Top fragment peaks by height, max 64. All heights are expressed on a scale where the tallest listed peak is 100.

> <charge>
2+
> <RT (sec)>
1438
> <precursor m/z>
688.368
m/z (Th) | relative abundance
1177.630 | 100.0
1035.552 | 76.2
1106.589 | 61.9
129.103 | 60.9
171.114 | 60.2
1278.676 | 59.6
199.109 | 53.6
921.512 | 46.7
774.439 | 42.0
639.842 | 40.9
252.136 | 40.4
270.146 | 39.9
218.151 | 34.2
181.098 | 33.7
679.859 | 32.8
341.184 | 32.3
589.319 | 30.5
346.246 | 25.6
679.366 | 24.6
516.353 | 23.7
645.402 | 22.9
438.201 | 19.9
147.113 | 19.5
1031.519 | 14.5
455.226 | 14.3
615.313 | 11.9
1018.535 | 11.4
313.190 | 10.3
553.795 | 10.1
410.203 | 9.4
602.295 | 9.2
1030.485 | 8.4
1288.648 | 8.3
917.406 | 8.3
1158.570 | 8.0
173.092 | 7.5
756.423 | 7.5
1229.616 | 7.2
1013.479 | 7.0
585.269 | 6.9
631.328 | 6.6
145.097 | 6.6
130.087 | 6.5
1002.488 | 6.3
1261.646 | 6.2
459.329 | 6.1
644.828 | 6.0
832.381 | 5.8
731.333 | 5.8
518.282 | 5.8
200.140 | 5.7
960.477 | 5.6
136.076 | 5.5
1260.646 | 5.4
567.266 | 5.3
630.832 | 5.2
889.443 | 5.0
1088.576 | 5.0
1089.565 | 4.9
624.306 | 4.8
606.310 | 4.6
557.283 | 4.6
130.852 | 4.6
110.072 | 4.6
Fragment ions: {"y1 +K": 147.11, "y2 +A": 218.15, "y3 +K": 346.25, "y4 +L": 459.33, "y5 +G": 516.35, "y6 +E": 645.40, "y7 +E": 774.44, "y8 +F": 921.51, "y9 +N": 1035.55, "y9++": 518.28, "y10 +A": 1106.59, "y10++": 553.80, "y11 +A": 1177.63, "y11++": 589.32, "y12 +T": 1278.68, "y12++": 639.84, "b2 +PT": 199.11, "b3 +A": 270.15, "b4 +A": 341.18, "b5 +N": 455.23, "b6 +F": 602.30, "b7 +E": 731.33, "b9 +EG": 917.41, "b10 +L": 1030.49, "b11 +K": 1158.57, "b12 +A": 1229.62, "b12++": 615.31, "y1-H2O": 129.10, "y1-NH3": 130.09, "y2-H2O": 200.14, "y7-H2O": 756.42, "y9-NH3": 1018.54, "y10-H2O": 1088.58, "y10-NH3": 1089.57, "y12-H2O": 1260.65, "y12-NH3": 1261.65, "y12-H2O++": 630.83, "y12-NH3++": 631.33, "b2-H2O": 181.10, "b3-H2O": 252.14, "b5-NH3": 438.20, "b6-NH3": 585.27, "b12-H2O++": 606.31, "a2": 171.11, "a4": 313.19, "a10": 1002.49, "p-H2O++": 679.37, "p-NH3++": 679.86, "internal-TA-CO": 145.10, "internal-TA": 173.09}
Plausible peptides:
- PTAANFEEGLKAK (high)
Chemical formula: C61H98N16O20
Theoretical neutral mass: 1374.7143 Da
Share of listed intensity explained: 93%
Bond coverage: 12 of 12
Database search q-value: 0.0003
Protein match: 4Fe-4S ferredoxin (C3Y92_18550, A0A4P6HSM4)
Measured neutral mass: 1374.721 Da
Residues the ladder does not order: none

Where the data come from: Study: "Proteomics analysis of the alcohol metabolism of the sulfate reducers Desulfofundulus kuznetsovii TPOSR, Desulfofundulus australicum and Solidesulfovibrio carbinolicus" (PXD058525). Recorded for this sample: material: cells; genotype: wild type; treatment: electron donor: ethanol; dose: 20 mM; medium: sulfate basal medium with cobalt and vitamin B12; time: mid-exponential phase. Protein digestion was performed with trypsin. Data were collected with HCD fragmentation on Orbitrap Exploris 480.